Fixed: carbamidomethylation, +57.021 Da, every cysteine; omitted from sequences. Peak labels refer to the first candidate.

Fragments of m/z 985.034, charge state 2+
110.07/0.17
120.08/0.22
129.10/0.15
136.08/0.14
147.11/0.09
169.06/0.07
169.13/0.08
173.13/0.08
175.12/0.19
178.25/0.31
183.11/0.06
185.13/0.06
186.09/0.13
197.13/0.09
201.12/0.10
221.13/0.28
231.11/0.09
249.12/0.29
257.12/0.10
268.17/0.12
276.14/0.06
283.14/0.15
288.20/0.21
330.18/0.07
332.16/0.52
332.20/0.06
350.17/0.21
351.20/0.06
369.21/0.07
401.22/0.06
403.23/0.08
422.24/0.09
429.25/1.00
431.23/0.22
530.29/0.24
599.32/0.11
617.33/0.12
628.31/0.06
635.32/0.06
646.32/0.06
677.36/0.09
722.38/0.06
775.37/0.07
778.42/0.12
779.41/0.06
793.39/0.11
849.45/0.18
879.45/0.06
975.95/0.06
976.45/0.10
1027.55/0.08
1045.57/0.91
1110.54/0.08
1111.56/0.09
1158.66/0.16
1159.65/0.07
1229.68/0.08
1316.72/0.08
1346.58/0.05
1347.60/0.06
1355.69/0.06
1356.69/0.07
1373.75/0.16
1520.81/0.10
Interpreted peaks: 147.11 -> y1+ +K, 332.20 -> y3+ +GQ, 429.25 -> y4+ +P, 530.29 -> y5+ +T, 677.36 -> y6+ +F, 778.42 -> y7+ +T, 849.45 -> y8+ +A, 1045.57 -> y10+ +PV, 1158.66 -> y11+ +I, 1229.68 -> y12+ +A, 1316.72 -> y13+ +S, 1373.75 -> y14+ +G, 1520.81 -> y15+ +F, 249.12 -> b2+ +TF, 350.17 -> b3+ +T, 129.10 -> y1-H2O+, 1027.55 -> y10-H2O+, 231.11 -> b2-H2O+, 332.16 -> b3-H2O+, 431.23 -> b4-H2O+, 635.32 -> b6-H2O+, 793.39 -> b8-H2O+, 221.13 -> a2+, 169.13 -> int. PV-CO, 173.13 -> int. TV-CO, 183.11 -> int. TV-H2O, 185.13 -> int. AI, 186.09 -> int. GQ, 197.13 -> int. PV, 201.12 -> int. TV, 268.17 -> int. PVA, 283.14 -> int. PGQ, 369.21 -> int. SAIP, 617.33 -> int. PVATFT, 120.08 -> imm. F
Top candidate: TFTVFGSAIPVATFTPGQK
ID confidence: very likely
Modifications: none | Backbone bonds with an ion: 15 of 18

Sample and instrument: Sampled organism(s): Moorella thermoacetica ATCC 39073. Sample details: strain: ATCC 39073. The peptides come from proteins digested with trypsin. The instrument was Orbitrap Fusion Lumos, and the fragmentation method was HCD.